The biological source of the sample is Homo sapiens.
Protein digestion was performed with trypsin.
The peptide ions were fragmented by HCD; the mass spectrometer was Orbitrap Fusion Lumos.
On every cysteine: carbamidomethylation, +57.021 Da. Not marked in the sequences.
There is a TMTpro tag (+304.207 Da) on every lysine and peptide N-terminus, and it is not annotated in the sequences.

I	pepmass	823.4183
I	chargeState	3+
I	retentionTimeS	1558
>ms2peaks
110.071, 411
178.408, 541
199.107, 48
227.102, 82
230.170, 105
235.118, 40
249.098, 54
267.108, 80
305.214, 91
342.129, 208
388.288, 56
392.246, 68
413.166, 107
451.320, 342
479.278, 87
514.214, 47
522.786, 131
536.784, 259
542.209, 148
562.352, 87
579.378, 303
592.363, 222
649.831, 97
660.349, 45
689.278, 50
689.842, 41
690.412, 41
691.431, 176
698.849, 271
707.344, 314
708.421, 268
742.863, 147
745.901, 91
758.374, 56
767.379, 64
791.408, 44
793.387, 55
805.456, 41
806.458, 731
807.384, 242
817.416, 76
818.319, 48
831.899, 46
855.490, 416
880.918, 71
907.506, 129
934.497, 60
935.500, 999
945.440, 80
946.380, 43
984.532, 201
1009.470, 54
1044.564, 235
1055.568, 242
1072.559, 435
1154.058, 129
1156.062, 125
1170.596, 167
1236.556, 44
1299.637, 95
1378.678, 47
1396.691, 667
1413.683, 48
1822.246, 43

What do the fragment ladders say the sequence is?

A precursor at m/z 823.4183 with charge 3+ means a neutral mass of 2467.233 Da.

y series (read from the C-terminus; start 19.018, water plus a proton):
y1 451.320: +432.302 = K(+304.21)
y2 579.378: +128.058 = Q
y3 708.421: +129.043 = E
y4 855.490: +147.069 = F
y5 984.532: +129.042 = E
y6 1055.568: +71.036 = A
y7 1170.596: +115.028 = D
y8 1299.637: +129.041 = E
y9 1396.691: +97.054 = P
Delta (MH+ - last y): 1071.55 = an unresolved gap

The b series goes from the N-terminus, and its starting value is a proton (1.007):
b1 392.246: +391.239 = S with the terminal +304.21
b2 479.278: +87.032 = S
b3 592.363: +113.085 = L/I
b4 691.431: +99.068 = V
b5 806.458: +115.027 = D
b6 935.500: +129.042 = E
b7 1072.559: +137.059 = H
b 1413.683: +341.124 = an unresolved gap

The spectrum matches SSLVDEHPEDAEFEQK, whose calculated mass is 2467.236 Da. The steps do not tell L from I, so the letters chosen there are not shown by the ladders.

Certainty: very strong
Assigned peaks:
451.320  y1
579.378  y2
708.421  y3
855.490  y4
984.532  y5
1055.568  y6
1170.596  y7
1299.637  y8
1396.691  y9
698.849  y9^2
767.379  y10^2
831.899  y11^2
392.246  b1
479.278  b2
592.363  b3
691.431  b4
806.458  b5
935.500  b6
1072.559  b7
536.784  b7^2
649.831  b9^2
1413.683  b10
707.344  b10^2
742.863  b11^2
807.384  b12^2
880.918  b13^2
945.440  b14^2
1009.470  b15^2
562.352  y2-17
690.412  y3-18
1378.678  y9-18
689.842  y9-18^2
758.374  y10-18^2
907.506  a6
1044.564  a7
817.416  parent-18^3
199.107  internal-PE-28
227.102  internal-PE
235.118  internal-HP
249.098  internal-EH-18
267.108  internal-EH
342.129  internal-PED
413.166  internal-PEDA
542.209  internal-PEDAE
689.278  internal-PEDAEF
110.071  H immonium
305.214  tag ion